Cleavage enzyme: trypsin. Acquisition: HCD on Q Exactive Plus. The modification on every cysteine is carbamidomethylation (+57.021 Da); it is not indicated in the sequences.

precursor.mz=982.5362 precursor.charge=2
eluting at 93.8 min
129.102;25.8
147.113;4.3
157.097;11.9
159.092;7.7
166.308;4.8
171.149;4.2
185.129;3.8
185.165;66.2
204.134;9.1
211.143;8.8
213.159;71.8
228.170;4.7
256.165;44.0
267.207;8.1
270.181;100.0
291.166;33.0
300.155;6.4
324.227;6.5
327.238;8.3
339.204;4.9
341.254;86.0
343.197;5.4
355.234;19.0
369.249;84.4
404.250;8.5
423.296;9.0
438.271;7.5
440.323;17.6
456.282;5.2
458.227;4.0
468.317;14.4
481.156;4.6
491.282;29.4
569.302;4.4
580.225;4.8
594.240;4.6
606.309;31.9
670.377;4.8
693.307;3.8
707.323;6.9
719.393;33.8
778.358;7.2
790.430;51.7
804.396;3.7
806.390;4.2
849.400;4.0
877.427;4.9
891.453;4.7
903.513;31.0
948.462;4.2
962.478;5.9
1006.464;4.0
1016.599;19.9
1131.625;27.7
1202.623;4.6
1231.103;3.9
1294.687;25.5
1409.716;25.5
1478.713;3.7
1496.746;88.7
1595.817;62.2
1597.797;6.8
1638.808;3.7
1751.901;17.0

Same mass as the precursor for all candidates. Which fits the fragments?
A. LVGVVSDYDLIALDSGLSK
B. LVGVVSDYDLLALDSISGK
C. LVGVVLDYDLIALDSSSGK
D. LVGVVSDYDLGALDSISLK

Option B. Matched fragment ions of the b and y series: 20 for A, 22 for B, 10 for C and 15 for D.

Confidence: confident, 99%
Fragment assignments: {"y1-H2O": 129.10, "y1": 147.11, "int VG": 157.10, "int LA": 185.13, "a2": 185.17, "y2": 204.13, "b2": 213.16, "int VGV": 256.17, "b3": 270.18, "y3": 291.17, "int ALD": 300.16, "a4": 341.25, "int GVVS": 343.20, "int VGVV": 355.23, "b4": 369.25, "y4": 404.25, "a5": 440.32, "b5": 468.32, "int SDYD": 481.16, "y5": 491.28, "y6": 606.31, "b7": 670.38, "y7": 719.39, "y8": 790.43, "y9": 903.51, "b9": 948.46, "y10": 1016.60, "y11": 1131.63, "y12": 1294.69, "y13": 1409.72, "y14": 1496.75, "y15": 1595.82, "y17": 1751.90}